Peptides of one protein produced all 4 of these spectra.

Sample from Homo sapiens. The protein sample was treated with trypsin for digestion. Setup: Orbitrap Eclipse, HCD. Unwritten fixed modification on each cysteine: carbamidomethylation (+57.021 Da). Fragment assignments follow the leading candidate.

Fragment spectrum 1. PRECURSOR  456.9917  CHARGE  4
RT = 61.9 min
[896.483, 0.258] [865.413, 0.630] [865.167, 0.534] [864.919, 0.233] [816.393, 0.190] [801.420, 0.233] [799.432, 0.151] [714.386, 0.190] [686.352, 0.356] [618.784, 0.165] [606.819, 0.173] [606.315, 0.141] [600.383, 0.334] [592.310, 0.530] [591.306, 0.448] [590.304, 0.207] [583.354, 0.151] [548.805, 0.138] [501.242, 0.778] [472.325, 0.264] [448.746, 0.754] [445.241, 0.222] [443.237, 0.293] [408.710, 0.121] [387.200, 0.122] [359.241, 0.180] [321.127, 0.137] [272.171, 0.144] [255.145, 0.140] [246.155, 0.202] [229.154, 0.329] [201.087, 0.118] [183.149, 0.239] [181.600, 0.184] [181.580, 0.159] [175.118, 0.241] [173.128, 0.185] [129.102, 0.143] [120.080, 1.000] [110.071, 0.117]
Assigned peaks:
mz,ion
686.352,y6
799.432,y7
896.483,y8
448.746,y8 2+
548.805,y10 2+
606.315,y11 2+
387.200,b3
501.242,b4
816.393,b7
129.102,y1-H2O
110.071,immonium H
606.819,y11 2+ iso1
Candidates:
  RETNLDSLPLVDTHSK (secure, 99%)

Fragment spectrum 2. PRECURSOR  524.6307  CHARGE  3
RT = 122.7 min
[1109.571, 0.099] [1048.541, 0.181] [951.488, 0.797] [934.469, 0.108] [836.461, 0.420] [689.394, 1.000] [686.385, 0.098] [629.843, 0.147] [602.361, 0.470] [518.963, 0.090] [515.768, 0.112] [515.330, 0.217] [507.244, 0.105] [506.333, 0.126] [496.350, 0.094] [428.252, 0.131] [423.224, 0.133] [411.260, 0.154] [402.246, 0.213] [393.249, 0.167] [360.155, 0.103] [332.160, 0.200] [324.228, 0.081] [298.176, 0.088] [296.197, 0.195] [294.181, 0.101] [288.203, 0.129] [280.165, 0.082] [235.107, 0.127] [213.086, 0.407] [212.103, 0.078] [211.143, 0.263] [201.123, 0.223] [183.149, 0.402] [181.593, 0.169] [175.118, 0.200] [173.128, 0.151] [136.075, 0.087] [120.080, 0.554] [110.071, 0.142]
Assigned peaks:
mz,ion
175.118,y1
288.203,y2
402.246,y3
515.330,y4
602.361,y5
689.394,y6
836.461,y7
951.488,y8
1048.541,y9
629.843,y11 2+
686.385,y12 2+
201.123,b2
411.260,b4
934.469,y8-NH3
515.768,y9-H2O 2+
296.197,b3-H2O
393.249,b4-H2O
506.333,b5-H2O
173.128,a2
183.149,int(LP-CO)
211.143,int(LP)
213.086,int(PN[Deamidated])
235.107,int(FS)
280.165,int(SLP-H2O)
298.176,int(SLP)
324.228,int(LPL)
360.155,int(PN[Deamidated]F)
423.224,int(PLPN[Deamidated])
428.252,int(SLNL)
120.080,immonium F
Candidates:
  ISLPLPN[Deamidated]FSSLNLR (secure, 99%)

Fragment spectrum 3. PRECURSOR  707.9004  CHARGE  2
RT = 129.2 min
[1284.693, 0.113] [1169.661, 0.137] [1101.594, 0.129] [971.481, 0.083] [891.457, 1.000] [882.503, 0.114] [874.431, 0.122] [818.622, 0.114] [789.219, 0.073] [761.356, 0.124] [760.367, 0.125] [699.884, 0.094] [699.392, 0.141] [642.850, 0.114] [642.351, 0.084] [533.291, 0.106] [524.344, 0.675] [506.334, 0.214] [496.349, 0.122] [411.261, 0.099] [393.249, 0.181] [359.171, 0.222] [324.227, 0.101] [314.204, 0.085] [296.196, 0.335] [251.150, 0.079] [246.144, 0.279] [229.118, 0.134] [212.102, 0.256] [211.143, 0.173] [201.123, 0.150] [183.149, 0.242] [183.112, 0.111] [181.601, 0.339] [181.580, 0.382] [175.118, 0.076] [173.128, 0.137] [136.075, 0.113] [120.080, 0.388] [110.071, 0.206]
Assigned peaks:
mz,ion
246.144,y2
533.291,y5
891.457,y8
1101.594,y10
201.123,b2
314.204,b3
411.261,b4
524.344,b5
882.503,b8
1169.661,b11
229.118,y2-NH3
874.431,y8-NH3
1284.693,y12-NH3
183.112,b2-H2O
296.196,b3-H2O
393.249,b4-H2O
506.334,b5-H2O
173.128,a2
496.349,a5
699.392,precursor-NH3 2+
183.149,int(LP-CO)
211.143,int(LP)
212.102,int(PN)
324.227,int(LPL)
359.171,int(PNF)
120.080,immonium F
Candidates:
  ISLPLPNFSSLNL (secure, 99%)

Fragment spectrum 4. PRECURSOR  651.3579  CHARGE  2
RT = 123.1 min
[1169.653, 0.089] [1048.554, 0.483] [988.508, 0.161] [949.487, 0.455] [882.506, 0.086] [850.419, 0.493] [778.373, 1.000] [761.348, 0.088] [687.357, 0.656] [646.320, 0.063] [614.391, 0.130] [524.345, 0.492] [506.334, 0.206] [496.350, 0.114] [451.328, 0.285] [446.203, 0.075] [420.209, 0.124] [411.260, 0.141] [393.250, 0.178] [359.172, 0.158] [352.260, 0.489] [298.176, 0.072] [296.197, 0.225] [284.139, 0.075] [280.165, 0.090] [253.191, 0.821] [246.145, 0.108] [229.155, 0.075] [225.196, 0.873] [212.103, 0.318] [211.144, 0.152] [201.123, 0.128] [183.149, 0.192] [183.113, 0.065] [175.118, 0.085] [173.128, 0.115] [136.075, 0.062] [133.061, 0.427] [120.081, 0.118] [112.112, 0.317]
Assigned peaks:
mz,ion
133.061,y1
246.145,y2
420.209,y4
778.373,y7
988.508,y9
201.123,b2
411.260,b4
524.345,b5
882.506,b8
1169.653,b11
761.348,y7-NH3
183.113,b2-H2O
296.197,b3-H2O
393.250,b4-H2O
506.334,b5-H2O
173.128,a2
496.350,a5
280.165,int(SLP-H2O)
298.176,int(SLP)
359.172,int(PNF)
446.203,int(PNFS)
646.320,int(PNFSSL)
120.081,immonium F
Candidates:
  ISLPLPNFSSLN (secure, 99%)

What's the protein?
Vimentin (VIM, P08670).

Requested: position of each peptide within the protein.
ISLPLPNFSSLN (411-422), ISLPLPNFSSLNL (411-423), ISLPLPNFSSLNLR (411-424), RETNLDSLPLVDTHSK (424-439).

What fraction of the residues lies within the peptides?
In residues: 29 of 466, or 6%.